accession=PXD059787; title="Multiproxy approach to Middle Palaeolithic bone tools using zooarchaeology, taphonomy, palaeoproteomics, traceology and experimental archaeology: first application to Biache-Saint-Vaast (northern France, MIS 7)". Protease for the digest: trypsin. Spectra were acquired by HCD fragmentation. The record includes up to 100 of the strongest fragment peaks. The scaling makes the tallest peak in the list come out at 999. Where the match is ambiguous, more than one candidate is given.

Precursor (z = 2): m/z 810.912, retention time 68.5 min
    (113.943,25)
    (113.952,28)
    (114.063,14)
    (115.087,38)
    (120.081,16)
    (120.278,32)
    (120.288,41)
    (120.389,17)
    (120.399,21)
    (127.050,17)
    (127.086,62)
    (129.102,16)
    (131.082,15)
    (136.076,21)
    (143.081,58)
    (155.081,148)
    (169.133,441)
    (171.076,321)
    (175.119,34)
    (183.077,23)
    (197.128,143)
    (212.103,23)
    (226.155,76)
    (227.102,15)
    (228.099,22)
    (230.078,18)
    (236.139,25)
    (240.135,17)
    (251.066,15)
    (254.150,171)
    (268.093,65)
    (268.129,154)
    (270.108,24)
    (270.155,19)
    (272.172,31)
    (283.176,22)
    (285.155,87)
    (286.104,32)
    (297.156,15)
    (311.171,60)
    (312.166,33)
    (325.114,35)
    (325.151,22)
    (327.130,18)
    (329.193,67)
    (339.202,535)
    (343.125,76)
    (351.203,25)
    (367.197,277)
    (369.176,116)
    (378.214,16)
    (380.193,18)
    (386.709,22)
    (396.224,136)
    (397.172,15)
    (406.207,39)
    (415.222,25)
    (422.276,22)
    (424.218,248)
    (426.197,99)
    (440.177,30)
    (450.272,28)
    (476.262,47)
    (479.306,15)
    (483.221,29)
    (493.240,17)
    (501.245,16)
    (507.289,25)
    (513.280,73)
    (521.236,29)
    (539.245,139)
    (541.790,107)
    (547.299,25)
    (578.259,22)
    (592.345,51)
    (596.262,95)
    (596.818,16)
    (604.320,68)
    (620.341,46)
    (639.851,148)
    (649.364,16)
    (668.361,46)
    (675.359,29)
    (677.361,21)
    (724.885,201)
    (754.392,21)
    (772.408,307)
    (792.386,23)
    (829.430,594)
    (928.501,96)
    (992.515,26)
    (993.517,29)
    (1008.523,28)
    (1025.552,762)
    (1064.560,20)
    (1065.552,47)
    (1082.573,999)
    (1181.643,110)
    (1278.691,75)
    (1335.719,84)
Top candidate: GDP(+15.99)GPVGPVGPAGAFGPR, 90%
Mods: oxidation on P3 | Chemical formula: C72H109N21O22 | Explained intensity: 77% | Backbone bonds with an ion: 16 of 17 | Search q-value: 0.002 | Observed mass: 1619.809 Da | Residues the ladder does not order: G1-D2
Explained peaks:
- y_1, 175.119
- y_2, 272.172
- y_3, 329.193
- y_4, 476.262
- y_5, 547.299
- y_6, 604.320
- y_7, 675.359
- y_8, 772.408
- y_9, 829.430
- y_9(2+), 415.222
- y_10, 928.501
- y_11, 1025.552
- y_11(2+), 513.280
- y_12, 1082.573
- y_12(2+), 541.790
- y_13, 1181.643
- y_14, 1278.691
- y_14(2+), 639.851
- y_15, 1335.719
- y_15(2+), 668.361
- y_16(2+), 724.885
- b_3, 286.104
- b_4, 343.125
- b_5, 440.177
- b_6, 539.245
- b_7, 596.262
- b_9, 792.386
- y_3-17, 312.166
- y_11-17, 1008.523
- y_12-17, 1065.552
- b_3-18, 268.093
- b_4-18, 325.114
- b_6-18, 521.236
- b_7-18, 578.259
- internal-GP-28, 127.086
- internal-P(+15.99)G-28, 143.081
- internal-GP, 155.081
- internal-PV-28, 169.133
- internal-P(+15.99)G, 171.076
- internal-PV, 197.128
- internal-GPV, 254.150
- internal-P(+15.99)GP, 268.129
- internal-PAGA, 297.156
- internal-GPVG, 311.171
- internal-PVGP, 351.203
- internal-P(+15.99)GPV, 367.197
- internal-P(+15.99)GPVG, 424.218
- internal-PVGPV, 450.272
- internal-PAGAFG, 501.245
- internal-PVGPVG, 507.289
- immonium F, 120.081